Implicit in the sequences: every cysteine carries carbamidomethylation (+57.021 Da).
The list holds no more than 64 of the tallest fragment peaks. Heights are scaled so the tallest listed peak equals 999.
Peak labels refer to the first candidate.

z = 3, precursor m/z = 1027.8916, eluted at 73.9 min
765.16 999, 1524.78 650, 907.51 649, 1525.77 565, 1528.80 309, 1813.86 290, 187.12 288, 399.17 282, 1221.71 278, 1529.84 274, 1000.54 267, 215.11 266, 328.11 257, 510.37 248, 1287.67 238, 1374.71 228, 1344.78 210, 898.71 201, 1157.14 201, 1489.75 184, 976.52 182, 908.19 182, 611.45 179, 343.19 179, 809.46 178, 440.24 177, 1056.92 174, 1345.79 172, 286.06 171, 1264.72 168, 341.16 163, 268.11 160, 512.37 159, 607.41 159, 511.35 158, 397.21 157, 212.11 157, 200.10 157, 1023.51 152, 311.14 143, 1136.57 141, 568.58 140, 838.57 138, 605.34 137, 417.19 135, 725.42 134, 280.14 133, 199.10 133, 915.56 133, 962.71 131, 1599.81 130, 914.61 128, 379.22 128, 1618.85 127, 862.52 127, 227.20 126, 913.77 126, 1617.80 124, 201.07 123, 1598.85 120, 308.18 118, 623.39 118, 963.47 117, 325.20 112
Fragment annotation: 907.51 = y16++, 1813.86 = y16, 187.12 = a2, 1000.54 = y18++, 215.11 = b2, 328.11 = b3, 510.37 = b5-H2O, 1287.67 = y11, 1374.71 = y12, 1157.14 = y21++, 1489.75 = y13, 1056.92 = y19++, 341.16 = y2, 838.57 = b8-H2O, 605.34 = y16+++, 725.42 = y6, 862.52 = y7, 623.39 = b6-H2O, 963.47 = y8
Possible identities:
1. TILLSIQSLLGEPNIDSPLNTHAAELWK(+8)	99%
Formula: C133[13C]6H225N33[15N]2O43 | Calculated mass: 3080.6638 Da | Precursor error: -3.5 ppm | Matched intensity: 32% | Backbone bonds with an ion: 13 of 27 | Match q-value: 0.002 | Source protein: Ubiquitin-conjugating enzyme E2 C (UBE2C, O00762) | Taxon: Homo sapiens

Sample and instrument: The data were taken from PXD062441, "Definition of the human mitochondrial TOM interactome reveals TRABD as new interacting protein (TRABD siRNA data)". Sample origin: Homo sapiens. The sample: strain: HEK293 Flp-In T-REx; material: whole cell lysate; medium: SILAC DMEM high glucose with 10% dialyzed FBS; time: 72 h after siRNA transfection; silac mix: TRABD siRNA versus non-targeting siRNA. Protein digestion was performed with trypsin. Which instrument and fragmentation? Orbitrap Ascend and HCD. MS2 resolution: low (0.5 m/z tolerance).